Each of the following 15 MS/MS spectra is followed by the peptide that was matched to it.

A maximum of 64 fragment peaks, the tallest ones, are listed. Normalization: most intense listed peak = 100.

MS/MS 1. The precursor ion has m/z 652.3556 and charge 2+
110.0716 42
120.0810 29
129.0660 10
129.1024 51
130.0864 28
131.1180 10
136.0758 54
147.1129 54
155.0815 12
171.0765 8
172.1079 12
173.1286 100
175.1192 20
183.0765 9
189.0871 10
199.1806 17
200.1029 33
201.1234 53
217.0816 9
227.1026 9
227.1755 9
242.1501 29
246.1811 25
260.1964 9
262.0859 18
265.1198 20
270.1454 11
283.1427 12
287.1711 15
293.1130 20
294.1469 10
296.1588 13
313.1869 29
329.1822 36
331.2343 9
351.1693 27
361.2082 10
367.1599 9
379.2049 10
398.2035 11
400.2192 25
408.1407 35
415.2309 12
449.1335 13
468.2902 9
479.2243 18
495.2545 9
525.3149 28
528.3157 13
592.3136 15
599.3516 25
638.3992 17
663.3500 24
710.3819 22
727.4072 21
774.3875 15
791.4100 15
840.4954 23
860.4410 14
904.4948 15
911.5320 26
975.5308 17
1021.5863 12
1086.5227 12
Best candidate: SLQALQALQGM(+15.99)K
P(correct): 0.99
Fragment assignments:
y1-H2O: 129.10
y1-NH3: 130.09
y1: 147.11
a2: 173.13
b2: 201.12
y3-CH4SO: 287.17
y2: 294.15
internal-LQA: 313.19
b3: 329.18
y3: 351.17
b4: 400.22
y4-CH4SO: 415.23
y4: 479.22
y5-CH4SO: 528.32
y5: 592.31
y6-CH4SO: 599.35
y6: 663.35
y7-CH4SO: 727.41
y7-NH3: 774.39
y7: 791.41
y8-CH4SO: 840.50
y8: 904.49
y9-CH4SO: 911.53
y9: 975.53

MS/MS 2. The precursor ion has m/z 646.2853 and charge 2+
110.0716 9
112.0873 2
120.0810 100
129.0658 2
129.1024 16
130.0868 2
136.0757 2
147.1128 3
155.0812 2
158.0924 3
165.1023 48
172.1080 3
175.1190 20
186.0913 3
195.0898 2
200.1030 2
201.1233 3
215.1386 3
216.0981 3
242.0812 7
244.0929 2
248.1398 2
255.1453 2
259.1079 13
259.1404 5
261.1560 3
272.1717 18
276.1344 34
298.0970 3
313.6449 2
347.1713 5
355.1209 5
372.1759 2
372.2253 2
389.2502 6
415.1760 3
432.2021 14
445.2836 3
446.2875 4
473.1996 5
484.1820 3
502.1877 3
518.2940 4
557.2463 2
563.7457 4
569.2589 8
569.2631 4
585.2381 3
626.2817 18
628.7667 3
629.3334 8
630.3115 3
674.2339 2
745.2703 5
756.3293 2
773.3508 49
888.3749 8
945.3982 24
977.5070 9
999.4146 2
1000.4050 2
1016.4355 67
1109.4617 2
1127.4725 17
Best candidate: FQAGDFGHC(+57.02)PR
P(correct): 0.99
Fragment assignments:
immonium H: 110.07
immonium R-NH3: 112.09
immonium F: 120.08
internal-AG: 129.07
y1-NH3: 158.09
internal-QA-CO: 172.11
y1: 175.12
internal-QA: 200.10
internal-AGD: 244.09
a2: 248.14
y2-NH3: 255.15
b2-NH3: 259.11
y2: 272.17
b2: 276.13
internal-HC(+57.02): 298.10
y5++: 313.64
b3: 347.17
internal-GHC(+57.02): 355.12
y3-NH3: 415.18
y3: 432.20
y8++: 473.20
b5-NH3: 502.19
y10-H2O++: 563.75
y4: 569.26
y5: 626.28
y6-NH3: 756.33
y6: 773.35
y7: 888.37
y8: 945.40
y9-NH3: 999.41
y9: 1016.44
y10-NH3: 1127.47

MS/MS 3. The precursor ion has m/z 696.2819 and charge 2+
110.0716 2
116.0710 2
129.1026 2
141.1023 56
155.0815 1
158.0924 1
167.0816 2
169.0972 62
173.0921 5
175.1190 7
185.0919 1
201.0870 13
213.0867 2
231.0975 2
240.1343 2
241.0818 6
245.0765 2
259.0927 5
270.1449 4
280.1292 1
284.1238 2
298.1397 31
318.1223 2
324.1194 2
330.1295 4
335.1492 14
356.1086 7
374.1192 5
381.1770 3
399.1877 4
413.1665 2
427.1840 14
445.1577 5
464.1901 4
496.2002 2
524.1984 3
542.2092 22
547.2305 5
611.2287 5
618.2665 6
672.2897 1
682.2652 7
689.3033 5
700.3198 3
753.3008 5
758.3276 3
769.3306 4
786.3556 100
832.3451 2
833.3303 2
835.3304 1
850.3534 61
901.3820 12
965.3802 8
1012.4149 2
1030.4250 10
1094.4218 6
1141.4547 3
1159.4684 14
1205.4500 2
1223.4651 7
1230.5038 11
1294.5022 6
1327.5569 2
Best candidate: PAEEDPAAM(+15.99)EC(+57.02)R
P(correct): 0.99
Fragment assignments:
a2: 141.10
y1-NH3: 158.09
b2: 169.10
internal-AE-CO: 173.09
y1: 175.12
internal-DP-CO: 185.09
internal-AE: 201.09
internal-DP: 213.09
internal-EE-CO: 231.10
internal-PAA: 240.13
internal-EE-H2O: 241.08
internal-ED: 245.08
internal-EE: 259.09
a3: 270.14
b3-H2O: 280.13
internal-DPA: 284.12
b3: 298.14
y2-NH3: 318.12
internal-AEE: 330.13
y2: 335.15
internal-EED-H2O: 356.11
internal-EED: 374.12
a4: 399.19
internal-EDPA: 413.17
b4: 427.18
internal-AEED: 445.16
y3: 464.19
b5-H2O: 524.20
b5: 542.21
y4-CH4SO: 547.23
y4: 611.23
y5-CH4SO: 618.27
y5: 682.27
y6-CH4SO: 689.30
y6: 753.30
y7-CH4SO: 786.36
y7-H2O: 832.35
y7-NH3: 833.33
y7: 850.35
y8-CH4SO: 901.38
y8: 965.38
y9-CH4SO: 1030.43
y9: 1094.42
y10-CH4SO: 1159.47
y10-H2O: 1205.45
y10: 1223.47
y11-CH4SO: 1230.50
y11: 1294.50

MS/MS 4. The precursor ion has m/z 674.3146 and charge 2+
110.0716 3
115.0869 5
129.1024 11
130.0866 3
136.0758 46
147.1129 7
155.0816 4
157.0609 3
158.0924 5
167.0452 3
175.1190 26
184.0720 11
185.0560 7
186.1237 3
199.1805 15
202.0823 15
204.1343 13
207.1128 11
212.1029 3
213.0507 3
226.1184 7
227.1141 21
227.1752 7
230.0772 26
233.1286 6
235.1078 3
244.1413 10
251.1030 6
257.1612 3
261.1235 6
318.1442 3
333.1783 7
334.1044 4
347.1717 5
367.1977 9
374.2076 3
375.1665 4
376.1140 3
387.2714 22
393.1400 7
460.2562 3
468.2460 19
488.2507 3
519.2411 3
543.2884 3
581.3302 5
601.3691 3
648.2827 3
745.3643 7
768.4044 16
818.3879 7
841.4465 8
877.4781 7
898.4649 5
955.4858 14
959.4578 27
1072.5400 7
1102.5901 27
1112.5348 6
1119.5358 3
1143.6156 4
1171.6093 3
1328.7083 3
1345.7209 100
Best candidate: NDYGGPYITYGK
P(correct): 0.99
Fragment assignments:
y1-H2O: 129.10
y1-NH3: 130.09
immonium Y: 136.08
y1: 147.11
y2-H2O: 186.12
a2: 202.08
y2: 204.13
internal-GGP: 212.10
b2-NH3: 213.05
b2: 230.08
internal-GPY: 318.14
y3: 367.20
internal-PYI: 374.21
internal-YGGP: 375.17
b3-NH3: 376.11
b3: 393.14
y4: 468.25
y5: 581.33
y7: 841.45
y8: 898.46
y9: 955.49

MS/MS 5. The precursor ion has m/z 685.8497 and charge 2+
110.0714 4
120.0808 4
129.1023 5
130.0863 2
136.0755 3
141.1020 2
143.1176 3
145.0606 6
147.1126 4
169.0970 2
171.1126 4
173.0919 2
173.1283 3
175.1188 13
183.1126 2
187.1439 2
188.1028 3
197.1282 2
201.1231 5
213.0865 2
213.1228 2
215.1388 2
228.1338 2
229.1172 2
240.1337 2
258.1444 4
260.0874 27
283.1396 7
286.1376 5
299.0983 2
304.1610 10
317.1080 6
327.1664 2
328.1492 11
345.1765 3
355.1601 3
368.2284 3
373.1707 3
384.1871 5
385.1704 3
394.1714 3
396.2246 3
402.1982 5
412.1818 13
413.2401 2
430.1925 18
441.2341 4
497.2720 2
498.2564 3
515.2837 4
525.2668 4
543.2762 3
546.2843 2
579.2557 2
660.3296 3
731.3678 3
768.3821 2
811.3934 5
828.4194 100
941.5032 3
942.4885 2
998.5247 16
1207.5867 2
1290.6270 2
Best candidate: SGDLGIPANIEER
P(correct): 0.99
Fragment assignments:
internal-PA-CO: 141.10
internal-LG-CO: 143.12
b2: 145.06
internal-PA: 169.10
internal-LG: 171.11
y1: 175.12
internal-DL-CO: 201.12
internal-NI: 228.13
internal-DL: 229.12
b3: 260.09
internal-PAN: 283.14
internal-GDL: 286.14
y2: 304.16
a4: 345.18
b4-H2O: 355.16
b4: 373.17
internal-IPAN: 396.22
a5: 402.20
b5-H2O: 412.18
b5: 430.19
a6: 515.28
b6-H2O: 525.27
b6: 543.28
y4: 546.28
y5: 660.33
y6: 731.37
y7-NH3: 811.39
y7: 828.42
y8: 941.50
y9: 998.52

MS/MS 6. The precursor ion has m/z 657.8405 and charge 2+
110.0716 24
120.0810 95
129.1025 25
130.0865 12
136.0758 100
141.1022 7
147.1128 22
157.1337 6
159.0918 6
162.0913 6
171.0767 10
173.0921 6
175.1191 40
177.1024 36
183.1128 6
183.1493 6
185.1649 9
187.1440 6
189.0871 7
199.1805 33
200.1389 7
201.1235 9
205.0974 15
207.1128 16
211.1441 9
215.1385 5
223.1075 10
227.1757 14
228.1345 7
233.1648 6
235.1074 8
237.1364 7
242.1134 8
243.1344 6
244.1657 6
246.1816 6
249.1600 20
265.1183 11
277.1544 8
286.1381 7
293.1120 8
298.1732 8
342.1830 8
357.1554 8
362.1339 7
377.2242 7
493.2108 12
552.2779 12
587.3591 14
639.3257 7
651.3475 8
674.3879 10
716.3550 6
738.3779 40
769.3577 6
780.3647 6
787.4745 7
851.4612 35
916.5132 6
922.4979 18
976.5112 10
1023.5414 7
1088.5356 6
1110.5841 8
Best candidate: GFSTALSVFTER
P(correct): 0.99
Fragment assignments:
immonium F: 120.08
y1: 175.12
a2: 177.10
b2: 205.10
y4: 552.28
y5: 651.35
y6: 738.38
y7: 851.46
y8: 922.50
y9: 1023.54
y10: 1110.58

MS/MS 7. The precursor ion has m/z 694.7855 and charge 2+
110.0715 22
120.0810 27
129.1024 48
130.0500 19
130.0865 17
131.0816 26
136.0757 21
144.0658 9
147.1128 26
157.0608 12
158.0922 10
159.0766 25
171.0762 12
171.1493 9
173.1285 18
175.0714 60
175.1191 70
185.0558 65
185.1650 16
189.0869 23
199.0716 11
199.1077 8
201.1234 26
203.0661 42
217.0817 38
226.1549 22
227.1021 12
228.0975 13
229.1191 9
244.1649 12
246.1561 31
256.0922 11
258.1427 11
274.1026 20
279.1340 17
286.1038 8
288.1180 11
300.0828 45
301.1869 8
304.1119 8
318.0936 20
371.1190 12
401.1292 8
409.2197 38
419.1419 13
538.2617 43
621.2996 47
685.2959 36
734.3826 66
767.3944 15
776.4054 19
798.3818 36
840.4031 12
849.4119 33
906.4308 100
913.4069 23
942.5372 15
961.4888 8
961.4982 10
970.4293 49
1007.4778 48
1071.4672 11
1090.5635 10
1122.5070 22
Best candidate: DSDTGDLM(+15.99)EYAR
P(correct): 0.99
Fragment assignments:
immonium Y: 136.08
y1-NH3: 158.09
a2: 175.07
y1: 175.12
b2-H2O: 185.06
b2: 203.07
y2: 246.16
internal-DTG-H2O: 256.09
internal-DTG: 274.10
internal-SDT-H2O: 286.10
b3-H2O: 300.08
internal-SDT: 304.11
b3: 318.09
b4-H2O: 401.13
y3: 409.22
b4: 419.14
y4: 538.26
y5-CH4SO: 621.30
y5: 685.30
y6-CH4SO: 734.38
y6: 798.38
y7-CH4SO: 849.41
y8-CH4SO: 906.43
y7: 913.41
y8: 970.43
y9-CH4SO: 1007.48
y10-CH4SO: 1122.51

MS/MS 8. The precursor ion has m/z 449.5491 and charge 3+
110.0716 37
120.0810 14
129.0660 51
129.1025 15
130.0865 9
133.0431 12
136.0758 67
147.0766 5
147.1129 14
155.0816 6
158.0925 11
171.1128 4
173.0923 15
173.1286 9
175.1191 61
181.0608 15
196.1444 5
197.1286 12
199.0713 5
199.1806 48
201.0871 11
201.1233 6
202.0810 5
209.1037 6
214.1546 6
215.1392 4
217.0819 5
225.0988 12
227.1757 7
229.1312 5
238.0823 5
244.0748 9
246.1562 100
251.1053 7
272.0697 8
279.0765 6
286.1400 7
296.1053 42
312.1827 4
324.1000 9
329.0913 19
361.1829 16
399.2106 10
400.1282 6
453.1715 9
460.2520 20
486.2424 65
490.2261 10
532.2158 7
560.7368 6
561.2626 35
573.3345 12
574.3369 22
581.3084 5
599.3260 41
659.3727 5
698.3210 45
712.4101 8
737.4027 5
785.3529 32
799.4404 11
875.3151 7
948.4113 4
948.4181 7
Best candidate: LLGDYSHAEDAR
P(correct): 0.99
Fragment assignments:
immonium H: 110.07
immonium Y: 136.08
y1-NH3: 158.09
internal-LG: 171.11
internal-AE-CO: 173.09
y1: 175.12
a2: 199.18
internal-AE: 201.09
internal-HA: 209.10
internal-SH: 225.10
b2: 227.18
y2-NH3: 229.13
y2: 246.16
internal-LGD: 286.14
y3: 361.18
internal-HAED: 453.17
y4: 490.23
y10++: 560.74
y5: 561.26
y6: 698.32
y7: 785.35
y8: 948.42

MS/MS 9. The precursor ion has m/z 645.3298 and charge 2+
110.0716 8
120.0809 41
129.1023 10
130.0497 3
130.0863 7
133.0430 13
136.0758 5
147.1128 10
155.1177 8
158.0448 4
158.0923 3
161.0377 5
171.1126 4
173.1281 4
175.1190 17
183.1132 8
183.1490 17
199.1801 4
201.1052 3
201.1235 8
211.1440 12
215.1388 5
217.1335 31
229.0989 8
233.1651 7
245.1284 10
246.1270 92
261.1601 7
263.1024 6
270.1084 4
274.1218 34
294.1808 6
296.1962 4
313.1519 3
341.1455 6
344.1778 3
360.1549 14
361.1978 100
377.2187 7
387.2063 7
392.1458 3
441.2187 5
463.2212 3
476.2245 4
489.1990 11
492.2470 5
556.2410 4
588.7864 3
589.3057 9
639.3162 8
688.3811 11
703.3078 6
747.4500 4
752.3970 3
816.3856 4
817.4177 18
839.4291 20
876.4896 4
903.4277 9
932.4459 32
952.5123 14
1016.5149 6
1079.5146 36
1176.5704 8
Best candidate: LPFDEVLDWR
P(correct): 0.99
Fragment assignments:
immonium F: 120.08
y1-NH3: 158.09
y1: 175.12
a2: 183.15
b2: 211.14
internal-PF-CO: 217.13
internal-PF: 245.13
internal-FD: 263.10
internal-PFD: 360.15
y2: 361.20
internal-FDE: 392.15
y3: 476.22
internal-PFDE: 489.20
y9++: 588.79
y4: 589.31
y5: 688.38
y6: 817.42
y7: 932.45
y8: 1079.51
y9: 1176.57

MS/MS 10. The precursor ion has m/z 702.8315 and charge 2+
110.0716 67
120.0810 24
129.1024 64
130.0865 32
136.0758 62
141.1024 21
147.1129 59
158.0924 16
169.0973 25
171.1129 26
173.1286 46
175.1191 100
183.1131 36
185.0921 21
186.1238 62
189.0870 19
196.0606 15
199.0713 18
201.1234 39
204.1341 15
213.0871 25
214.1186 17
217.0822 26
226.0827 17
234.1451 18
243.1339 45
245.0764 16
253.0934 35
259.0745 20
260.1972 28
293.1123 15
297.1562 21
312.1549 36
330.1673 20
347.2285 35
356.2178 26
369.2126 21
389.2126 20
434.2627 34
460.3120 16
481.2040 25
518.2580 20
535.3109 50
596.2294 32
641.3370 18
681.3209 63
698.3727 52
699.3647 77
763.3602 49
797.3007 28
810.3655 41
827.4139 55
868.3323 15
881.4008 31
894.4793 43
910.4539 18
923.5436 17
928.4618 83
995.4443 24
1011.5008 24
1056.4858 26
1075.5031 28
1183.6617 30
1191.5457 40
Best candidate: LSEM(+15.99)TEYTSSLK
P(correct): 0.99
Fragment assignments:
y1-H2O: 129.10
y1-NH3: 130.09
immonium Y: 136.08
y1: 147.11
a2: 173.13
b2-H2O: 183.11
b2: 201.12
y2: 260.20
b3-H2O: 312.15
b3: 330.17
y3: 347.23
y4: 434.26
y5: 535.31
y6: 698.37
y7: 827.41
y8-H2O: 910.45
y8: 928.46
y9-CH4SO: 1011.50
y9: 1075.50

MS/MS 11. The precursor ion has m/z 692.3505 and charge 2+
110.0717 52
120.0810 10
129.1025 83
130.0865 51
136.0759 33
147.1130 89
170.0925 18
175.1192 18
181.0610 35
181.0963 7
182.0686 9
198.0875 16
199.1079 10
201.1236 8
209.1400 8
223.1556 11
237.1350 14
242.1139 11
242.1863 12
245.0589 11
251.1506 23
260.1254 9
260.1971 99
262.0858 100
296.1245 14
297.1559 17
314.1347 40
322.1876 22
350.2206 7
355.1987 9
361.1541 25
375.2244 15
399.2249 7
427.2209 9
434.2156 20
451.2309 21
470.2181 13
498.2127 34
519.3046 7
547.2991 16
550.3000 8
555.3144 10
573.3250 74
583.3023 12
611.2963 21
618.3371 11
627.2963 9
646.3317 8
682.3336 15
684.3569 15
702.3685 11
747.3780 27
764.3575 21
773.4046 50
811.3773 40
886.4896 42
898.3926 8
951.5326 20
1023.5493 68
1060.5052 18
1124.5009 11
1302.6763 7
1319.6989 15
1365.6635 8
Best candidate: NM(+15.99)VHLAEPTDLK
P(correct): 0.99
Fragment assignments:
immonium H: 110.07
y1-H2O: 129.10
y1-NH3: 130.09
y1: 147.11
internal-PT-H2O: 181.10
b2-CH4SO: 198.09
internal-PT: 199.11
internal-VH-CO: 209.14
internal-HL-CO: 223.16
internal-VH: 237.14
y2-H2O: 242.19
b2-NH3: 245.06
internal-HL: 251.15
y2: 260.20
b2: 262.09
internal-PTD-H2O: 296.12
b3-CH4SO: 297.16
internal-PTD: 314.13
internal-HLA: 322.19
internal-VHL: 350.22
b3: 361.15
y3: 375.22
internal-PTDL: 427.22
b4-CH4SO: 434.22
internal-HLAE: 451.23
a4: 470.22
b4: 498.21
b5-CH4SO: 547.30
y5-H2O: 555.31
y5: 573.33
a5: 583.30
b5: 611.30
b6-CH4SO: 618.34
b6: 682.33
y6-H2O: 684.36
y6: 702.37
b7-CH4SO: 747.38
y7: 773.40
b7: 811.38
y8: 886.49
y9: 1023.55
b10-CH4SO: 1060.51
b10: 1124.50

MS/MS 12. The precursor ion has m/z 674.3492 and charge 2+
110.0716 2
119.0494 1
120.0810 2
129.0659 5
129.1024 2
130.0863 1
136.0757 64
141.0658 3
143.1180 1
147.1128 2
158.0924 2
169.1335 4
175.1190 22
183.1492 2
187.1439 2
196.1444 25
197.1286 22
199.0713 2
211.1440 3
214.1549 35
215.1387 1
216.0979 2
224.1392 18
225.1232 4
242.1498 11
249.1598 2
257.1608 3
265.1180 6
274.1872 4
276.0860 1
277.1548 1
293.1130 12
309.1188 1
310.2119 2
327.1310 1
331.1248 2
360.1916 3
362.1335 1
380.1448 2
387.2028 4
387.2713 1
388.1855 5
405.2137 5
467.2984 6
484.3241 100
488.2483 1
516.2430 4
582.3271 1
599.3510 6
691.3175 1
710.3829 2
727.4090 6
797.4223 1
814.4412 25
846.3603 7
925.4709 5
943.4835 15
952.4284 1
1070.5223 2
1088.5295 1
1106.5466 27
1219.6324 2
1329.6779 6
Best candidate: QLYESQDPLVR
P(correct): 0.99
Fragment assignments:
immonium Y: 136.08
y1-NH3: 158.09
y1: 175.12
internal-PL-CO: 183.15
internal-PL: 211.14
a2: 214.15
internal-SQ: 216.10
b2-H2O: 224.14
b2-NH3: 225.12
b2: 242.15
internal-LY-CO: 249.16
y2-NH3: 257.16
internal-YE-CO: 265.12
y2: 274.19
internal-LY: 277.15
internal-YE: 293.11
internal-PLV: 310.21
internal-SQD: 331.12
internal-YES-H2O: 362.13
internal-YES: 380.14
b3-H2O: 387.20
y3: 387.27
b3-NH3: 388.19
b3: 405.21
y4-NH3: 467.30
y4: 484.32
b4-H2O: 516.24
y5-NH3: 582.33
y5: 599.35
y6-NH3: 710.38
y6: 727.41
y7-NH3: 797.42
y7: 814.44
b7-H2O: 846.36
y8-H2O: 925.47
y8: 943.48
y9-H2O: 1088.53
y9: 1106.55
y10: 1219.63

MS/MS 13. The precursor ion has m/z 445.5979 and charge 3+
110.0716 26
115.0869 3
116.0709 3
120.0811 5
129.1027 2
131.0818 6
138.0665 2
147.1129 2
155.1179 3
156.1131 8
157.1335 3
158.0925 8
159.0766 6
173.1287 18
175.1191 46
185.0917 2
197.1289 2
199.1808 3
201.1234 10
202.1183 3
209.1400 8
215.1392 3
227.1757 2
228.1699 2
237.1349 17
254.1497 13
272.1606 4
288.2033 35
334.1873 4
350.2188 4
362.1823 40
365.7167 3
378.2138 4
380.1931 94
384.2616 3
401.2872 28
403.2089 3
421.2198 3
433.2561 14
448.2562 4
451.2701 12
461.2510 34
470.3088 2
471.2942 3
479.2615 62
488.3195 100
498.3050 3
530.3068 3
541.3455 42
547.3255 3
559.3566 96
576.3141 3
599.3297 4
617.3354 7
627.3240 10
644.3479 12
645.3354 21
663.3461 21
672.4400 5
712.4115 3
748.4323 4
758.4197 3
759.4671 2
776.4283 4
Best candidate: ELHVPSIASILR
P(correct): 0.99
Fragment assignments:
immonium H: 110.07
internal-AS-CO: 131.08
y1-NH3: 158.09
internal-AS: 159.08
internal-SI-CO: 173.13
y1: 175.12
internal-PS: 185.09
internal-VP: 197.13
internal-IL-CO: 199.18
internal-SI: 201.12
internal-HV-CO: 209.14
a2: 215.14
internal-IL: 227.18
internal-HV: 237.13
internal-SIA-H2O: 254.15
internal-SIA: 272.16
y2: 288.20
internal-HVP: 334.19
internal-LHV: 350.22
b3-H2O: 362.18
b3: 380.19
y3-NH3: 384.26
y3: 401.29
internal-HVPS: 421.22
a4: 451.27
b4-H2O: 461.25
y4-H2O: 470.31
y4-NH3: 471.29
b4: 479.26
y4: 488.32
y5-H2O: 541.35
y5: 559.36
b5: 576.31
b6-H2O: 645.34
b6: 663.35
y6: 672.44
a7: 748.43
b7-H2O: 758.42
y7: 759.47
b7: 776.43

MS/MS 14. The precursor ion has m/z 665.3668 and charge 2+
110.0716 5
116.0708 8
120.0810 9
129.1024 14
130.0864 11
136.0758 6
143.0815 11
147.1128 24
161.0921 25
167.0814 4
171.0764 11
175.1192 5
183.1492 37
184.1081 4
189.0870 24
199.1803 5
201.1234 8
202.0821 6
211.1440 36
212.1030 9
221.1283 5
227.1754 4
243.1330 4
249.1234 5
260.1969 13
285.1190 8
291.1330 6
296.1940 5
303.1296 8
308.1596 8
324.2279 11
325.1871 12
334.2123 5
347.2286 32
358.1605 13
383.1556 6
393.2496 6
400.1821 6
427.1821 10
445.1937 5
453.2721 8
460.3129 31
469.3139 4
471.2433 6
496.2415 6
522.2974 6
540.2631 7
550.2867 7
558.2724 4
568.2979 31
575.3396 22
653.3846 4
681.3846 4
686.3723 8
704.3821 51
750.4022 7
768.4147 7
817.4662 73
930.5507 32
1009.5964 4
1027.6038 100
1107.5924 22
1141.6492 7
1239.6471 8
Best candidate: TSNPLIEDISLK
P(correct): 0.99
Fragment assignments:
y1-H2O: 129.10
y1-NH3: 130.09
y1: 147.11
a2: 161.09
b2-H2O: 171.08
internal-PL-CO: 183.15
internal-NP-CO: 184.11
b2: 189.09
internal-LI-CO: 199.18
internal-IS: 201.12
internal-SN: 202.08
internal-PL: 211.14
internal-NP: 212.10
internal-LI: 227.18
internal-IE: 243.13
y2: 260.20
b3-H2O: 285.12
b3: 303.13
internal-PLI: 324.23
internal-NPL: 325.19
y3: 347.23
internal-IED: 358.16
b4-NH3: 383.16
b4: 400.18
internal-EDIS: 445.19
internal-PLIE: 453.27
y4: 460.31
internal-LIED: 471.24
b5-NH3: 496.24
internal-PLIED: 568.30
y5: 575.34
internal-PLIEDI: 681.38
y6-H2O: 686.37
y6: 704.38
y7: 817.47
y8: 930.55
y9-H2O: 1009.60
y9: 1027.60
y10: 1141.65

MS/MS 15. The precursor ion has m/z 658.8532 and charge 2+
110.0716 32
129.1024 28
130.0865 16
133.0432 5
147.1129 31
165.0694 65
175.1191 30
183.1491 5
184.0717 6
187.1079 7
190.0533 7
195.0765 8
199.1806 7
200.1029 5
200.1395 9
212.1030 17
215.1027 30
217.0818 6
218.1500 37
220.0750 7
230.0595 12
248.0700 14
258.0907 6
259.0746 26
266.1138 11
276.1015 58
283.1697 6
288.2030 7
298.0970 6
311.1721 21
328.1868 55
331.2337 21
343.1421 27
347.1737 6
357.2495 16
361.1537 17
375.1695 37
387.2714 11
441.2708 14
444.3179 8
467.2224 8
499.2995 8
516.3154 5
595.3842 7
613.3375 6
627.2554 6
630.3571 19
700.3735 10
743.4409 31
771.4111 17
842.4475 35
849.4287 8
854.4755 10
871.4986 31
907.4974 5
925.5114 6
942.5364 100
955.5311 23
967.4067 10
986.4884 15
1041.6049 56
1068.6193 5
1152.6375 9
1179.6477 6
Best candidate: M(+15.99)QVAQLNEVIR
P(correct): 0.99
Fragment assignments:
y1: 175.12
b2-CH4SO: 212.10
b2-H2O: 258.09
b2-NH3: 259.07
b2: 276.10
y2: 288.20
b3-CH4SO: 311.17
a3: 347.17
b3: 375.17
y3: 387.27
y4: 516.32
y5: 630.36
y6: 743.44
y7-NH3: 854.48
y7: 871.50
y8-NH3: 925.51
y8: 942.54
y9: 1041.60
y10-NH3: 1152.64

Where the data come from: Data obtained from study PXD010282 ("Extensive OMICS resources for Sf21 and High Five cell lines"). The study covers Spodoptera frugiperda and Trichoplusia ni. Peptides were generated by digestion with trypsin. The peak lists were processed by MaxQuant, which moves fragments of known charge to their 1+ m/z.